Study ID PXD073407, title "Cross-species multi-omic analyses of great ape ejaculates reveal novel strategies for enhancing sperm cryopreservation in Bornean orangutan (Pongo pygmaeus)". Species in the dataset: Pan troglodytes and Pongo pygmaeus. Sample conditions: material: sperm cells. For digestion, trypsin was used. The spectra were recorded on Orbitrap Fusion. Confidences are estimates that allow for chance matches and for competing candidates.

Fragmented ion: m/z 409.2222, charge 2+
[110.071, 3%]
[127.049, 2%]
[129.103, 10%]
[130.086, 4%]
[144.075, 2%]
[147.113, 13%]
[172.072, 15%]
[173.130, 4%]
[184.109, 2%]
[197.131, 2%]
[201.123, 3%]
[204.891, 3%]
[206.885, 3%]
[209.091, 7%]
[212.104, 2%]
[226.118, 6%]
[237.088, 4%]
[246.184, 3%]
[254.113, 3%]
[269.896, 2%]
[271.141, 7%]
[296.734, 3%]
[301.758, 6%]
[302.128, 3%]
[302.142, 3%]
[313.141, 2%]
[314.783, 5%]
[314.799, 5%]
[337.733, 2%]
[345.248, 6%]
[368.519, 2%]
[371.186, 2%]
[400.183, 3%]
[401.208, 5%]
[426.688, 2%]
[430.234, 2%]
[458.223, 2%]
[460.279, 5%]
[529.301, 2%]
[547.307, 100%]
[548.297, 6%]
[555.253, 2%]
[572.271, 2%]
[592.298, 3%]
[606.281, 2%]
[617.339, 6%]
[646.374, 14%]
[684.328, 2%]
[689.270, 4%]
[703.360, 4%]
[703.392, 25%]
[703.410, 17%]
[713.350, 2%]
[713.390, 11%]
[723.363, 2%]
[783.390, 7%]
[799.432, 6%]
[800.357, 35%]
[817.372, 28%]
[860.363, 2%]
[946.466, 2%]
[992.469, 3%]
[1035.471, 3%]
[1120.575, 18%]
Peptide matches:
  NGVSDVVK: confident
Modifications: none
Formula: C34H60N10O13
Calculated monoisotopic mass: 816.4341 Da
Explained intensity: 45%
Bond coverage: 7 of 7
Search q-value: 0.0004
Precursor neutral mass: 816.430 Da
Residues whose order the peaks leave open: none
Peak assignments:
[110.071, 3%] none
[127.049, 2%] none
[129.103, 10%] y1-H2O
[130.086, 4%] y1-NH3
[144.075, 2%] a2
[147.113, 13%] y1
[172.072, 15%] b2
[173.130, 4%] none
[184.109, 2%] none
[197.131, 2%] none
[201.123, 3%] none
[204.891, 3%] none
[206.885, 3%] none
[209.091, 7%] none
[212.104, 2%] none
[226.118, 6%] none
[237.088, 4%] none
[246.184, 3%] y2
[254.113, 3%] b3-NH3
[269.896, 2%] none
[271.141, 7%] b3
[296.734, 3%] none
[301.758, 6%] none
[302.128, 3%] none
[302.142, 3%] none
[313.141, 2%] none
[314.783, 5%] none
[314.799, 5%] none
[337.733, 2%] none
[345.248, 6%] y3
[368.519, 2%] none
[371.186, 2%] none
[400.183, 3%] none
[401.208, 5%] none
[426.688, 2%] none
[430.234, 2%] none
[458.223, 2%] none
[460.279, 5%] y4
[529.301, 2%] y5-H2O
[547.307, 100%] y5
[548.297, 6%] none
[555.253, 2%] none
[572.271, 2%] b6
[592.298, 3%] none
[606.281, 2%] none
[617.339, 6%] none
[646.374, 14%] y6
[684.328, 2%] none
[689.270, 4%] none
[703.360, 4%] none
[703.392, 25%] y7
[703.410, 17%] none
[713.350, 2%] none
[713.390, 11%] none
[723.363, 2%] none
[783.390, 7%] none
[799.432, 6%] none
[800.357, 35%] none
[817.372, 28%] none
[860.363, 2%] none
[946.466, 2%] none
[992.469, 3%] none
[1035.471, 3%] none
[1120.575, 18%] none